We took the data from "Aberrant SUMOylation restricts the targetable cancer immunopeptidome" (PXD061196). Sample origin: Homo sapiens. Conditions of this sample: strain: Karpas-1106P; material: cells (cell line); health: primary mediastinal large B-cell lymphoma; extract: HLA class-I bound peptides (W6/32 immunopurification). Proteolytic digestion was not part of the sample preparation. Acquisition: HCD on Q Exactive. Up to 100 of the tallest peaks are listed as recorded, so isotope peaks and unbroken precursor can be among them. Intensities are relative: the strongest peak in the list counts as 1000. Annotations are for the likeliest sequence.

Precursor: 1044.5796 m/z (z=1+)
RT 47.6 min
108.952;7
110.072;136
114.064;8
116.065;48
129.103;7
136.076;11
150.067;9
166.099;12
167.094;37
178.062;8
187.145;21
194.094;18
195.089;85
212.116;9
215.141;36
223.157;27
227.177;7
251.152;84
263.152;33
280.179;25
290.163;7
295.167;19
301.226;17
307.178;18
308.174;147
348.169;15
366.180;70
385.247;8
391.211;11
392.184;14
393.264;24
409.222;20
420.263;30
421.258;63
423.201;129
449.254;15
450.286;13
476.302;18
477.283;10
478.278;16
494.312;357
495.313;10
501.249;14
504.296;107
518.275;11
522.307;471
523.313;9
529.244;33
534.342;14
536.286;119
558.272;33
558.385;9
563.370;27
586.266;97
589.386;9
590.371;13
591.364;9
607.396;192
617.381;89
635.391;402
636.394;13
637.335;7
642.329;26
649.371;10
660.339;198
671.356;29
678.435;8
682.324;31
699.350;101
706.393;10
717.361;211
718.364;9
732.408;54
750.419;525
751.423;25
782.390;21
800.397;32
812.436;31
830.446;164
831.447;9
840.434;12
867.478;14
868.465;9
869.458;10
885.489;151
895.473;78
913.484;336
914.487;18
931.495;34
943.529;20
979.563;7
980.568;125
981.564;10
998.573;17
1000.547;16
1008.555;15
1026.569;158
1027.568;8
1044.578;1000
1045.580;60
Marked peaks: y(2) (295.167), y(5) (660.339), y(6) (717.361), y(7) (830.446), y(8) (943.529), b(2) (215.141), b(4) (385.247), b(5) (522.307), b(6) (635.391), b(7) (750.419), b(8) (913.484), y(3)-H2O (392.184), y(5)-H2O (642.329), y(6)-H2O (699.350), y(7)-H2O (812.436), b(5)-H2O (504.296), b(6)-H2O (617.381), b(7)-H2O (732.408), b(8)-H2O (895.473), a(2) (187.145), a(5) (494.312), a(6) (607.396), a(8) (885.489), precursor-H2O (1026.569), precursor (1044.578), int. GH-CO (167.094), int. GH (195.089), int. HL-CO (223.157), int. LL (227.177), int. HL (251.152), int. LGH (308.174), int. HLD (366.180), int. LLGH (421.258), int. GHLD (423.201), int. HLDY (529.244), immonium H (110.072), immonium Y (136.076), a(5) isotope (495.313), b(5) isotope (523.313), b(6) isotope (636.394), y(6) isotope (718.364), b(7) isotope (751.423), y(7) isotope (831.447), b(8) isotope (914.487), precursor-H2O isotope (1027.568), precursor isotope (1045.580)
Best candidate: TLLGHLDYI [confident, 99%]
Modified residues: none
Molecular formula: C49H77N11O14
Theoretical neutral mass: 1043.5651 Da
Error: +6.9 ppm
Share of listed intensity explained: 83%
Cleavages seen: 8 of 8
Protein: Coatomer subunit alpha (COPA, P53621)
Observed mass: 1043.572 Da